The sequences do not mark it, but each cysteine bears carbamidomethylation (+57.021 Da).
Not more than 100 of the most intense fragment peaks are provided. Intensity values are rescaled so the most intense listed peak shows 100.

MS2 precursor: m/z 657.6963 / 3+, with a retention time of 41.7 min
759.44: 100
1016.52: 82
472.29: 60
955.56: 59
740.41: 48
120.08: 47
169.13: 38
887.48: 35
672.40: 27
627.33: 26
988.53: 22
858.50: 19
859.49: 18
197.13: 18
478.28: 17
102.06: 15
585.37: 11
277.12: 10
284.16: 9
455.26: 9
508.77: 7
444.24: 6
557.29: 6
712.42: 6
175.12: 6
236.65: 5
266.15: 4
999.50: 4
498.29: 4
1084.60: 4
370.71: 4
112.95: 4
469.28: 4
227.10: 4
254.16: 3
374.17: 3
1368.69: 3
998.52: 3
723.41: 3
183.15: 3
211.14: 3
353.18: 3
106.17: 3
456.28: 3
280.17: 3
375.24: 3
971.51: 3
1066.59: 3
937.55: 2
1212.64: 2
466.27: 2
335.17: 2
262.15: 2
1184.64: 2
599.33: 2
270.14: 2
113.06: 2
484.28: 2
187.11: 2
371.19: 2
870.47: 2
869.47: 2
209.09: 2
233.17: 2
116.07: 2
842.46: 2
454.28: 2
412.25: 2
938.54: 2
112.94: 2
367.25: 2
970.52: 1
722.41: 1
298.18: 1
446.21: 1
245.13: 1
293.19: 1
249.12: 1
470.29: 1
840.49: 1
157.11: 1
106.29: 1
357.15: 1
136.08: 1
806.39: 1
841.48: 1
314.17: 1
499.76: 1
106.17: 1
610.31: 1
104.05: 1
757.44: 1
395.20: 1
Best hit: RPLMELFEPVSSLPLSR
Posterior probability: 99%
Mods: none
Calculated monoisotopic mass: 1970.0659 Da
Precursor error: +0.6 ppm
Intensity explained: 92%
Bond coverage: 15 of 16
Species: Periplaneta americana
Observed mass: 1970.067 Da
Order not fixed by the main ion series: R1-P2
What each peak is: y(7) at 759.44, b(8) at 1016.52, y(4) at 472.29, y(9) at 955.56, b(6) at 740.41, imm F at 120.08, int. PV-CO at 169.13, b(7) at 887.48, y(6) at 672.40, b(5) at 627.33, a(8) at 988.53, y(8) at 858.50, int. PV at 197.13, y(9)^2 at 478.28, imm E at 102.06, y(5) at 585.37, int. FE at 277.12, int. PVS at 284.16, y(4)-NH3 at 455.26, b(8)^2 at 508.77, b(7)^2 at 444.24, b(9)^2 at 557.29, a(6) at 712.42, y(1) at 175.12, y(4)^2 at 236.65, int. PVS-H2O at 266.15, b(8)-NH3 at 999.50, b(4) at 498.29, y(10) at 1084.60, b(6)^2 at 370.71, y(9)-H2O^2 at 469.28, int. EP at 227.10, b(2) at 254.16, int. LME at 374.17, b(12)-H2O at 1368.69, b(8)-H2O at 998.52, int. PL-CO at 183.15, int. PL at 211.14, int. SLP-H2O at 280.17, y(3) at 375.24, y(10)-H2O at 1066.59, y(9)-H2O at 937.55, b(10) at 1212.64, y(2) at 262.15, a(5) at 599.33, int. PVSSL at 484.28, int. VS at 187.11, int. PVSS at 371.19, b(7)-H2O+i at 870.47, b(7)-H2O at 869.47, int. EP-H2O at 209.09, y(4)-H2O at 454.28, y(9)-NH3 at 938.54, b(3) at 367.25, b(6)-H2O at 722.41, int. SLP at 298.18, y(2)-NH3 at 245.13, y(5)^2 at 293.19, int. FE-CO at 249.12, a(4) at 470.29, y(8)-H2O at 840.49, y(1)-H2O at 157.11, y(8)-NH3 at 841.48, b(5)^2 at 314.17, b(8)-H2O^2 at 499.76, b(5)-NH3 at 610.31, imm M at 104.05

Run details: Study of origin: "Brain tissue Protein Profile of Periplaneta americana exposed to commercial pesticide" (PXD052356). The sample derives from Periplaneta americana. Proteome of brain tissue from American cockroaches killed by exposure to a commercial pesticide (Laxman Rekha) was profiled to identify proteins expressed under pesticide stress. A single pooled brain lysate from treated insects was analysed. Recorded for this sample: material: brain tissue; treatment: commercial pesticide (Laxman Rekha). Cleavage enzyme: trypsin. Tandem mass spectra were obtained on Q Exactive by means of HCD fragmentation.